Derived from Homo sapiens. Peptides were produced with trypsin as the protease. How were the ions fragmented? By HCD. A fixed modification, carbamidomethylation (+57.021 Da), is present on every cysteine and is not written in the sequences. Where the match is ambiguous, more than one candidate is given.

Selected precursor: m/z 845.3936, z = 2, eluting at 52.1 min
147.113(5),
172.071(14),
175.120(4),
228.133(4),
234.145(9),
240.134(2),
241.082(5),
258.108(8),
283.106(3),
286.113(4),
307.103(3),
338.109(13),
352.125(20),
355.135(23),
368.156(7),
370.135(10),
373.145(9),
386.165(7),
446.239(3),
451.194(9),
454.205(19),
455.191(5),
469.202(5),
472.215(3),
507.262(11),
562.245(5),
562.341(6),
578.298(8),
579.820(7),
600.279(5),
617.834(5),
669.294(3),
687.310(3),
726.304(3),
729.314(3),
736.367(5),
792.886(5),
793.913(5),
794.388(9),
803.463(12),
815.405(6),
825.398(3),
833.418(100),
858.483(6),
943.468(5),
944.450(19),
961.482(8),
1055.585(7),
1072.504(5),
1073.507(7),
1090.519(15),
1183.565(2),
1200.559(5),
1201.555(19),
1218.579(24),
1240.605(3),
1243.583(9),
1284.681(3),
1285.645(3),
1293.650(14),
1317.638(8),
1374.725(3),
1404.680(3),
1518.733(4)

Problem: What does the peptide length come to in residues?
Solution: It has 15 residues.

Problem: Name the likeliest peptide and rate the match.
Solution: [+43.0058]-QNSVQEQPGTACLSK
P(correct): 99%

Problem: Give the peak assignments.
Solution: y1 (147.11), y2 (234.15), y4 (507.26), y5 (578.30), y7 (736.37), y8 (833.42), y9 (961.48), y10 (1090.52), y11 (1218.58), y12 (1317.64), y13 (1404.68), y14 (1518.73), b1 (172.07), b2 (286.11), b3 (373.15), b4 (472.22), b5 (600.28), b6 (729.31), y8-H2O (815.41), y9-H2O (943.47), y9-NH3 (944.45), y10-H2O (1072.50), y10-NH3 (1073.51), y11-H2O (1200.56), y11-NH3 (1201.56), b3-H2O (355.14), b4-H2O (454.21), b4-NH3 (455.19), int(VQ) (228.13), int(QE) (258.11), int(QEQ-H2O) (368.16), int(QEQ) (386.17)

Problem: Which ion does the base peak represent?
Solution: Peak at m/z 833.418, assigned y8: the last 8 residues (PGTACLSK), charge 1+.

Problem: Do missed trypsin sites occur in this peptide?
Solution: Missed cleavages: none.